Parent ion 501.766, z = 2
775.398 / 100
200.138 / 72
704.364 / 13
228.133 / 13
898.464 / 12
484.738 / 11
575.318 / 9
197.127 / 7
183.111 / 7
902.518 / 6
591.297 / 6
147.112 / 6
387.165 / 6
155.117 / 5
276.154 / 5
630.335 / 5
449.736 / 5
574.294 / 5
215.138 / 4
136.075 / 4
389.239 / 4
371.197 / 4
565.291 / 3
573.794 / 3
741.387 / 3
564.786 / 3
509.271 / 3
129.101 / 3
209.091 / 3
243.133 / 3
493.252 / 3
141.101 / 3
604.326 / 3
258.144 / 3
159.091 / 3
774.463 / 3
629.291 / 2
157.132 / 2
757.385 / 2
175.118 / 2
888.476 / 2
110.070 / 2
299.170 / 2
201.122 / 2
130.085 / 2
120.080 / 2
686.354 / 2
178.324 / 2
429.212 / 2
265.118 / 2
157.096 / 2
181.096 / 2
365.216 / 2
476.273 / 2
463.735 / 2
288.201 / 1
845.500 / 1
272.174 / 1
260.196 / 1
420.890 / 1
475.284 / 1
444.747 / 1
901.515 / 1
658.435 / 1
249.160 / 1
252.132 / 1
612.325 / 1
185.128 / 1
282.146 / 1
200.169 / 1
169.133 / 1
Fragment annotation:
147.11  y1
276.15  y2
389.24  y3
575.32  y4
704.36  y5
775.40  y6
888.48  y7
444.75  y7^2
228.13  b2
299.17  b3
129.10  y1-H2O
130.09  y1-NH3
258.14  y2-H2O
686.35  y5-H2O
757.39  y6-H2O
282.15  b3-NH3
200.14  a2
493.25  precursor-NH3^2
157.13  IA-CO internal
185.13  IA internal
215.14  LE-CO internal
243.13  LE internal
387.17  AEW internal
429.21  EWL internal
159.09  imm. W
Proposed peptides:
#1 NIAEWLEK	0.99
Mods: none
Chemical formula: C46H71N11O14
Calculated mass: 1001.5182 Da
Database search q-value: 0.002
Precursor neutral mass: 1001.517 Da
Specificity: one end was not made by the enzyme
Order not fixed by the main ion series: none

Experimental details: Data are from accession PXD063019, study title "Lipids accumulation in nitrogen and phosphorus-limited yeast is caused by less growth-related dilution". The study's record names Yarrowia lipolytica and Rhodotorula toruloides. Recorded for this sample: strain: IFO0880; material: cells; method: label-free data-dependent acquisition, Orbitrap Fusion Lumos. The protein sample was treated with trypsin for digestion. How were the ions fragmented? By HCD.